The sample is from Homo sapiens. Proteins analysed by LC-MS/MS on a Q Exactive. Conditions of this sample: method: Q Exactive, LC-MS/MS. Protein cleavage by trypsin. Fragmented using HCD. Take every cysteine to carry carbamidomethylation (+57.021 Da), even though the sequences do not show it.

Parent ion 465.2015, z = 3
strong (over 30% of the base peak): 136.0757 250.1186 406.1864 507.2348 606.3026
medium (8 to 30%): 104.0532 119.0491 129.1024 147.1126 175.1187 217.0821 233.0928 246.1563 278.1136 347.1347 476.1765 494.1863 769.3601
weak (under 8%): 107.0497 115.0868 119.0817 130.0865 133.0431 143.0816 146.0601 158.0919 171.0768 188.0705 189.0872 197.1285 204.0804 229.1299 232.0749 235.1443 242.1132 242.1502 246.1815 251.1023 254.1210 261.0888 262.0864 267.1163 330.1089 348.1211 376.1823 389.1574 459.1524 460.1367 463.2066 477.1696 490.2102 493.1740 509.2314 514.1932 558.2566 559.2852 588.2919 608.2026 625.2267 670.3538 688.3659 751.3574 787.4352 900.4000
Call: NYSEMYVTCAR (prob. 0.99)
PTMs: only the fixed ones | Formula: C58H88N16O20S2 | Monoisotopic mass: 1392.5802 Da | Error: +1.8 ppm | Matched intensity: 78% | Protein: Regucalcin (RGN, Q15493) | Position in protein: 254-264
Peaks accounted for:
mz,ion
104.0532,imm. M
133.0431,imm. C(cam)
136.0757,imm. Y
158.0919,y(1)-NH3
175.1187,y(1)
189.0872,int. SE-CO
204.0804,int. CA-CO
217.0821,int. SE
229.1299,y(2)-NH3
232.0749,int. CA
233.0928,int. YS-H2O
246.1563,y(2)
250.1186,a(2)
251.1023,int. YS
254.1210,y(4)++
261.0888,b(2)-NH3
262.0864,int. TC
278.1136,b(2)
347.1347,b(3)-H2O
348.1211,b(3)-NH3
376.1823,y(6)-H2O++
389.1574,y(3)-NH3
406.1864,y(3)
476.1765,b(4)-H2O
490.2102,y(4)-NH3
494.1863,b(4)
507.2348,y(4)
588.2919,y(5)-H2O
606.3026,y(5)
608.2026,b(5)-NH3
625.2267,b(5)
751.3574,y(6)-H2O
769.3601,y(6)
900.4000,y(7)